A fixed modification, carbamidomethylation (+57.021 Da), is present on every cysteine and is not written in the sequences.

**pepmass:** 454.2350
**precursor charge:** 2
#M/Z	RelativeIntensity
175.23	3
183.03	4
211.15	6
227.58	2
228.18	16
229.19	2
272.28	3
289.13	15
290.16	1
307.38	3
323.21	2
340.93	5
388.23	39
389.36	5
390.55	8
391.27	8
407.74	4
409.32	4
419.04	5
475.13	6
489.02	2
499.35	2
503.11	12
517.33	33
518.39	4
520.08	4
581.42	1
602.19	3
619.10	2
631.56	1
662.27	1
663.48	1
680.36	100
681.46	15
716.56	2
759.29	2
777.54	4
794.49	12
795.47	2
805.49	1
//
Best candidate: INYEVNR
Posterior probability: 0.99
Chemical formula: C39H62N12O13
Error: -0.5 ppm
Share of listed intensity explained: 80%
Cleavages seen: 6 of 6
From protein: Flagellar M-ring protein (fliF, P23447)
Protein's organism: Bacillus subtilis
Matched peaks: 175.23 = y1 | 289.13 = y2 | 388.23 = y3 | 517.33 = y4 | 680.36 = y5 | 340.93 = y5++ | 794.49 = y6 | 228.18 = b2 | 391.27 = b3 | 499.35 = y4-H2O | 211.15 = b2-NH3 | 503.11 = b4-NH3 | 389.36 = y3 13C | 518.39 = y4 13C | 681.46 = y5 13C | 795.47 = y6 13C

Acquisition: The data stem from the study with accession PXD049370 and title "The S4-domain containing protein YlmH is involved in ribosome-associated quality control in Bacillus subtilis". This one is from Bacillus subtilis subsp. subtilis str. 168. The study looks for new ribosome rescue factors in Bacillus subtilis and identifies YlmH as a ribosome-associated quality control factor. Proteomics of anti-FLAG pull-downs (YlmH-FLAG, other tagged proteins and an untagged control) confirmed that YlmH co-purifies with 50S ribosomal subunit proteins. Conditions of this sample: strain: 168; material: cells; medium: LB; extract: anti-FLAG affinity pull-down, in-gel tryptic digest. Proteins were proteolysed with trypsin. These spectra were measured on Q Exactive Plus. The fragment scans are low resolution (about ±0.5 m/z).